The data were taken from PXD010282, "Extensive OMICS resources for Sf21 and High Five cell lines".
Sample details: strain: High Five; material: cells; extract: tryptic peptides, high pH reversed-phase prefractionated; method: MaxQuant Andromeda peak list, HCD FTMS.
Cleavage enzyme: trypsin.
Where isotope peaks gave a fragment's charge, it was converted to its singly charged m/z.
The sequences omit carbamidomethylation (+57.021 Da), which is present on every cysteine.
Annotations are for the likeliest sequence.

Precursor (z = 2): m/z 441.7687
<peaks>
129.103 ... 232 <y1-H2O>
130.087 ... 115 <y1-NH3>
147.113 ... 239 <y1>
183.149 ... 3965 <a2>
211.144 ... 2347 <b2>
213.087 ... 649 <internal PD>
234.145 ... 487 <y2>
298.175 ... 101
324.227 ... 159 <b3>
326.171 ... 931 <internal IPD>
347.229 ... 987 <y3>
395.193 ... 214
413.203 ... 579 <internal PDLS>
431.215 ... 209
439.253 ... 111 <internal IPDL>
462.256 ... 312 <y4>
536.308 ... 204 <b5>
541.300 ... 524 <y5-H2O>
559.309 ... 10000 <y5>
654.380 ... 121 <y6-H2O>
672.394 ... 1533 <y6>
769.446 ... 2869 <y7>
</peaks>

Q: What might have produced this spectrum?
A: LPIPDLSK [0.99]

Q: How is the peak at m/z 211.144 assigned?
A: m/z 211.144 corresponds to b2, i.e. the first 2 residues (LP), charge 1+.

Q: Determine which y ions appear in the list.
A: y1, y2, y3, y4, y5, y6 and y7.

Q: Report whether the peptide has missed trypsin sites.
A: Zero.